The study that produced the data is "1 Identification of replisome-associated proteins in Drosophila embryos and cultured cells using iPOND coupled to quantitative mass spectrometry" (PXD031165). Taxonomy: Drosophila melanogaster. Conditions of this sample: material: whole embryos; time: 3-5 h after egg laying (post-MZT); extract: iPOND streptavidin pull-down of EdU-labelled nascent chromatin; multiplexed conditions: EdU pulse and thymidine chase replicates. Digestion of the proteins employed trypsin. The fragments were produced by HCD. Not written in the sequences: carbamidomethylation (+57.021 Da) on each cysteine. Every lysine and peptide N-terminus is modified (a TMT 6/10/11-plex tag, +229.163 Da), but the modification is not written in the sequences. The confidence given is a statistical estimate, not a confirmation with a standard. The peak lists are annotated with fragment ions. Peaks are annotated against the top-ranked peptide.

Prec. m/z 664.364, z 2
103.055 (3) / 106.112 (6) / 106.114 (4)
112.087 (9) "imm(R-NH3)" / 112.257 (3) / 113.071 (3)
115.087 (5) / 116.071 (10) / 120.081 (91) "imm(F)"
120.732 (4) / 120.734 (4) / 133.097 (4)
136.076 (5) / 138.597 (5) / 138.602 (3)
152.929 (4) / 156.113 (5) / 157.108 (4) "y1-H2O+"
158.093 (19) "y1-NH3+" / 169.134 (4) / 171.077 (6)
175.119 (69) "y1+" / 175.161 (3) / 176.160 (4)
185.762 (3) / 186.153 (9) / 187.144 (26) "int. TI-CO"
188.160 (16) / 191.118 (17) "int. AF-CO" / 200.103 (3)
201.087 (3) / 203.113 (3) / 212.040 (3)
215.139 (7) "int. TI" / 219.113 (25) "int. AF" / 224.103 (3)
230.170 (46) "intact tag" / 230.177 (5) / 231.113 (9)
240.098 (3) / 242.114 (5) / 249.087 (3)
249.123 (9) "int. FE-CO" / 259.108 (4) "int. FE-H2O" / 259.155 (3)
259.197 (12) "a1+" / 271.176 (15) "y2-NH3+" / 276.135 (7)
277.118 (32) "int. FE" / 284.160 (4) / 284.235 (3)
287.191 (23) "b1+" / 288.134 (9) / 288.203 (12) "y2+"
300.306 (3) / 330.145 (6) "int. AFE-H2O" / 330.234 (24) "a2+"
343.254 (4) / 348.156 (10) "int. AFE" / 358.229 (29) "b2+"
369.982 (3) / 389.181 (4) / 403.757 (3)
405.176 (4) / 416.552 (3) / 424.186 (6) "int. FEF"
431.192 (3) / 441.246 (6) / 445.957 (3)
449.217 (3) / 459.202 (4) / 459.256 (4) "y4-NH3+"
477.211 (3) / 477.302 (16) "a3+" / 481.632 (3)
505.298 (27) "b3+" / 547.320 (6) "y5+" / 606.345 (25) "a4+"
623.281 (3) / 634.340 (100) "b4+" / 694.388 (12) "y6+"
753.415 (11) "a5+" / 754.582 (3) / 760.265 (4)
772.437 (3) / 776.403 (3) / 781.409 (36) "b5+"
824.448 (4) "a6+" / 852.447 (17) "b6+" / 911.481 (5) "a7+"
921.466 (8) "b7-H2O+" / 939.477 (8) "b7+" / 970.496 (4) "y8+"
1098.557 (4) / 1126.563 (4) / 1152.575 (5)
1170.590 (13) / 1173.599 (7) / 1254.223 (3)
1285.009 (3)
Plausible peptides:
1. GAFEFASTIR (high, 99%)
Explained intensity: 73%
Protein match: Symplekin (Sym, Q8MSU4)
Neutral mass: 1326.713 Da
Residues the ladder does not order: none